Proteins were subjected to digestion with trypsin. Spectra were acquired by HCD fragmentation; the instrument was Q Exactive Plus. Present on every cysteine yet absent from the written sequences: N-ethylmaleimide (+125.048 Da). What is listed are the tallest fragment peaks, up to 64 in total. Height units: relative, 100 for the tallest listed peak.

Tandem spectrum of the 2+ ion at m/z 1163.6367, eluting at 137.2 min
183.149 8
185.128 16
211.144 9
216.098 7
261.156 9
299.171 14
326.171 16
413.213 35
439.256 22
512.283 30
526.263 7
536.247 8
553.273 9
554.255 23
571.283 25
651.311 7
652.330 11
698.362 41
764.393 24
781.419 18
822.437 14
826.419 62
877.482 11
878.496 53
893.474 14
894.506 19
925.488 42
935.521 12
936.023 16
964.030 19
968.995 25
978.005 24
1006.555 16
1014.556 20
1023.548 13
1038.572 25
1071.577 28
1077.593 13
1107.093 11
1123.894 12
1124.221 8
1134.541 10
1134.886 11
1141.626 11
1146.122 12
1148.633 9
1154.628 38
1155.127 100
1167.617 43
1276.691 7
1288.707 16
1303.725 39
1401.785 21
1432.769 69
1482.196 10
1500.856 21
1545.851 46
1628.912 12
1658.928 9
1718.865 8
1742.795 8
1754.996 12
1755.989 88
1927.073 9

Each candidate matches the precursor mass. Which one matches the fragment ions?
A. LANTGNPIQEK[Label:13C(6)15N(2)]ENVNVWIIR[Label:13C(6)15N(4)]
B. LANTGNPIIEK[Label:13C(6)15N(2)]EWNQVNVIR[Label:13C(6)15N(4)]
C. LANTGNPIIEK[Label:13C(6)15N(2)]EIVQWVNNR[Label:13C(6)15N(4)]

The answer is C, LANTGNPIIEK[Label:13C(6)15N(2)]EIVQWVNNR[Label:13C(6)15N(4)]. Ion matches (b and y): 15 for A, 21 for B and 28 for C.

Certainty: 99%
Fragment ions: 183.149 [int(PI-CO)] | 185.128 [b2] | 211.144 [int(PI)] | 216.098 [int(NT)] | 299.171 [b3] | 413.213 [y3] | 512.283 [y4] | 553.273 [b6-H2O] | 554.255 [b6-NH3] | 571.283 [b6] | 651.311 [b7-NH3] | 698.362 [y5] | 764.393 [b8-NH3] | 781.419 [b8] | 826.419 [y6] | 877.482 [b9-NH3] | 878.496 [y14 2+] | 894.506 [b9] | 925.488 [y7] | 935.521 [y15 2+] | 936.023 [y15 2+ 13C] | 964.030 [y16 2+] | 1014.556 [b18 2+] | 1023.548 [b10] | 1038.572 [y8] | 1071.577 [b19 2+] | 1107.093 [y19 2+] | 1154.628 [prec-H2O 2+] | 1155.127 [prec-NH3 2+] | 1167.617 [y9] | 1288.707 [b12] | 1303.725 [y10] | 1401.785 [b13] | 1432.769 [y11] | 1500.856 [b14] | 1545.851 [y12] | 1628.912 [b15] | 1658.928 [y13] | 1755.989 [y14]